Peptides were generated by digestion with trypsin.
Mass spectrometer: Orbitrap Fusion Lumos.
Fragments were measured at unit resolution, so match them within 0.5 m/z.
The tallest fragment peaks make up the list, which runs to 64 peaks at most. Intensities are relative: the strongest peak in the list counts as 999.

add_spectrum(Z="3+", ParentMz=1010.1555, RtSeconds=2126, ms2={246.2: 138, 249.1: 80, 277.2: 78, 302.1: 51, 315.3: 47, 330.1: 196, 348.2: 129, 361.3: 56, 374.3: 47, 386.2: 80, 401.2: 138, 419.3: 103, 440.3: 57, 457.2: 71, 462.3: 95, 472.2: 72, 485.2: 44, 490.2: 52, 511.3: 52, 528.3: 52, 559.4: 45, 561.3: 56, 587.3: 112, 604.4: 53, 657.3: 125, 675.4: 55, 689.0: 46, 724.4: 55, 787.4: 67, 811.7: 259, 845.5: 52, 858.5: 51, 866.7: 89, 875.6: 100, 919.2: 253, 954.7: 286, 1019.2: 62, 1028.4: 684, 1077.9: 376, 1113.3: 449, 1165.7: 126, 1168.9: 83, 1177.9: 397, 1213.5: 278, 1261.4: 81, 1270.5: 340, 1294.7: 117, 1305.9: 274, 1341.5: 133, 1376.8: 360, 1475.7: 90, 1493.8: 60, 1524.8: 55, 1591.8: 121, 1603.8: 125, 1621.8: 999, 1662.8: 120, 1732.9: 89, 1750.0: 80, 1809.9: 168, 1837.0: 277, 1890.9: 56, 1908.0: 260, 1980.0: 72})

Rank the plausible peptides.
EFAAANAEAVFASQPTEEGVREYVTDVK (confidence 99%)

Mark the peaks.
ion	m/z
y2	246.2
y3	361.3
y4	462.3
y5	561.3
y6	724.4
y10	1165.7
y11	1294.7
y13	1524.8
y14	1621.8
y14(2+)	811.7
y15	1750.0
y15(2+)	875.6
y16	1837.0
y16(2+)	919.2
y17	1908.0
y17(2+)	954.7
y18(2+)	1028.4
y19(2+)	1077.9
y20(2+)	1113.3
y21(2+)	1177.9
y22(2+)	1213.5
y23(2+)	1270.5
y24(2+)	1305.9
y25(2+)	1341.5
y26(2+)	1376.8
b2	277.2
b3	348.2
b4	419.3
b5	490.2
b6	604.4
b7	675.4
y14-18	1603.8
y15-17	1732.9
y15-18(2+)	866.7
y17-17	1890.9
y18-18(2+)	1019.2
y23-18(2+)	1261.4
b3-18	330.1
b4-18	401.2
b5-18	472.2
b6-17	587.3
b7-18	657.3
b8-17	787.4
b9-17	858.5
a2	249.1

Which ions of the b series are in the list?
b2, b3, b4, b5, b6 and b7.

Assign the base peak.
m/z 1621.8 is assigned as y14, that is, the last 14 residues (PTEEGVREYVTDVK), charge 1+.

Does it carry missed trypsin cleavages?
1, located after R21.